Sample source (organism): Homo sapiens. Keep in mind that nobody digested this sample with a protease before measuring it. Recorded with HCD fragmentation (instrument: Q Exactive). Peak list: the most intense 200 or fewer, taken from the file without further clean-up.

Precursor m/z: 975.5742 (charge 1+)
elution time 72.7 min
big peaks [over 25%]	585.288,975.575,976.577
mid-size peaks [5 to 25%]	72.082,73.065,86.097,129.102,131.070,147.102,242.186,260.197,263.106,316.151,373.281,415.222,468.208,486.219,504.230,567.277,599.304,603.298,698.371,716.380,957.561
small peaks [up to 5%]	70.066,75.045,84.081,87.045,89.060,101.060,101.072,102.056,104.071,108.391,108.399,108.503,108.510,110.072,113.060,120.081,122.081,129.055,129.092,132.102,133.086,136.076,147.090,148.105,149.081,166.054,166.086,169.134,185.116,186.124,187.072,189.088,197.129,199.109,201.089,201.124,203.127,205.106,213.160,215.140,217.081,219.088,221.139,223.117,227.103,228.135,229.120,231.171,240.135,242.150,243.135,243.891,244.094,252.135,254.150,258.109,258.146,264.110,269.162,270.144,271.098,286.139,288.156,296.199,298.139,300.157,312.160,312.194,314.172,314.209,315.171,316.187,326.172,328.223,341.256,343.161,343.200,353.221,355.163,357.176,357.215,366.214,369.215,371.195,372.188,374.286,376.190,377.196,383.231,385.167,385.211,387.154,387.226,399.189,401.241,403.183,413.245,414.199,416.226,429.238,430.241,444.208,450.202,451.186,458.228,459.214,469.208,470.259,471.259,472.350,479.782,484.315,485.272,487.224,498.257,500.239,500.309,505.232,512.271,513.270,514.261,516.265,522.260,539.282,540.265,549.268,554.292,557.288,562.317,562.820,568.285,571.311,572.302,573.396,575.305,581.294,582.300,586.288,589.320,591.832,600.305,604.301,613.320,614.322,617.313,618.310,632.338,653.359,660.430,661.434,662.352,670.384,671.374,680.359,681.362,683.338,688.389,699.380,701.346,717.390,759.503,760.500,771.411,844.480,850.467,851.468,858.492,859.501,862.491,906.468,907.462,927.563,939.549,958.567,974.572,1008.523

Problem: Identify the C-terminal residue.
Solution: L/I, that is, leucine or isoleucine.

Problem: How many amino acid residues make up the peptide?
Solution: Residues: 9.

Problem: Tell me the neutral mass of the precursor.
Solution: Mass (neutral) 974.567 Da, computed as (m/z − 1.00728) × 1.

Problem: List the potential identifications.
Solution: SEVSTVLKL
Match probability: 0.99

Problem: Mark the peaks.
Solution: 72.08 imm(V) | 84.08 imm(K-NH3) | 86.10 imm(L/I) | 102.06 imm(E) | 132.10 y1+ | 189.09 a2+ | 217.08 b2+ | 242.19 y2-H2O+ | 260.20 y2+ | 288.16 a3+ | 296.20 TVL-H2O internal | 314.21 TVL internal | 316.15 b3+ | 341.26 VLK internal | 373.28 y3+ | 374.29 y3+ isotope | 387.23 VSTV internal | 401.24 STVL internal | 403.18 b4+ | 472.35 y4+ | 486.22 b5-H2O+ | 487.22 b5-H2O+ isotope | 504.23 b5+ | 505.23 b5+ isotope | 573.40 y5+ | 575.31 a6+ | 585.29 b6-H2O+ | 586.29 b6-H2O+ isotope | 603.30 b6+ | 604.30 b6+ isotope | 660.43 y6+ | 661.43 y6+ isotope | 688.39 a7+ | 698.37 b7-H2O+ | 699.38 b7-H2O+ isotope | 716.38 b7+ | 717.39 b7+ isotope | 759.50 y7+ | 760.50 y7+ isotope | 844.48 b8+ | 957.56 precursor-H2O+ | 958.57 precursor-H2O+ isotope | 975.58 precursor+ | 976.58 precursor+ isotope

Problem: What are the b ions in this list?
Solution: b2, b3, b4, b5, b6, b7 and b8.

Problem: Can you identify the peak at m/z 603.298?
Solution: The peak at m/z 603.298 comes from b6+, that is, the first 6 residues (SEVSTV), charge 1+.

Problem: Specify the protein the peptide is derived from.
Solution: Serine/threonine-protein kinase N1 (PKN1, Q16512), residues 389 to 397.